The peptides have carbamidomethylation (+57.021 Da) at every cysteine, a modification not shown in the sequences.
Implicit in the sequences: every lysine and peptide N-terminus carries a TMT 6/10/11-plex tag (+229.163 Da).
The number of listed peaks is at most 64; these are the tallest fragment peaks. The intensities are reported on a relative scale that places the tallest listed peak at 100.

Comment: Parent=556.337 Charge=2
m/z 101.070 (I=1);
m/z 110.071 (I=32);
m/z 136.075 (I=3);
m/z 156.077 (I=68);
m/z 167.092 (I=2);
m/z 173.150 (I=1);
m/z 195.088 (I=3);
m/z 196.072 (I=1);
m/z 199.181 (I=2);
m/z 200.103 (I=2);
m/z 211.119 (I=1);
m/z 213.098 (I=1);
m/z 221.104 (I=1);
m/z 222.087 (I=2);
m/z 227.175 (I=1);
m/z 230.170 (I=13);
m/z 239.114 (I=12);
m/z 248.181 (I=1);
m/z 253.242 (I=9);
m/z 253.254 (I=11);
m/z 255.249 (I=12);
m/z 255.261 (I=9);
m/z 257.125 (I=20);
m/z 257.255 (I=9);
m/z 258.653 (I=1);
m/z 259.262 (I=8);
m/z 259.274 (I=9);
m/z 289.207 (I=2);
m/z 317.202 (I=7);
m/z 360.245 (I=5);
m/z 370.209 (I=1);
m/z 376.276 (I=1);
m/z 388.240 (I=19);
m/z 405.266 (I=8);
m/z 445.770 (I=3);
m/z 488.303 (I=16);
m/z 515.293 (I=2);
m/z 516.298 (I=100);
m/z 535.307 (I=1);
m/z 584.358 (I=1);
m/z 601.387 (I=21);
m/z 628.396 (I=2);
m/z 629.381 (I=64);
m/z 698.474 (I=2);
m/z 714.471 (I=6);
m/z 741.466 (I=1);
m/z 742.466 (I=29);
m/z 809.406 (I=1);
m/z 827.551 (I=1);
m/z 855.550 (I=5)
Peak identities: 101.070 [imm(Q)]; 110.071 [imm(H)]; 156.077 [y1]; 199.181 [IL-CO internal]; 200.103 [AQ internal]; 227.175 [IL internal]; 230.170 [intact tag]; 239.114 [y2-H2O]; 257.125 [y2]; 289.207 [a1]; 317.202 [b1]; 360.245 [a2]; 370.209 [y3]; 388.240 [b2]; 488.303 [a3]; 516.298 [b3]; 601.387 [a4]; 629.381 [b4]; 714.471 [a5]; 742.466 [b5]; 827.551 [a6]; 855.550 [b6]
Sequence: SAQILLTH
ID confidence: very strong, 99%
Mods: only the fixed ones
Theoretical neutral mass: 1110.6600 Da
Explained intensity: 80%
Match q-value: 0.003
Source protein: Vitellogenin (MGAL_10B083961, A0A8B6F3S5)
Protein positions: 2512-2519
Organism: Mytilus galloprovincialis
Peptide ends: one end was not made by the enzyme
Residues the ladder does not order: none

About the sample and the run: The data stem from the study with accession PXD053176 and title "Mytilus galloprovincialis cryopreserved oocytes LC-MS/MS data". Origin (species): Mytilus galloprovincialis. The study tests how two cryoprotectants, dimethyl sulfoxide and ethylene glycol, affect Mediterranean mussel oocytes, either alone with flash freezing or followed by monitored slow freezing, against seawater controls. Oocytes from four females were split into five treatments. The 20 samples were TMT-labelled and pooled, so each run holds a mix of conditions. Proteolytic enzyme: trypsin. The instrument used was LTQ Orbitrap Elite.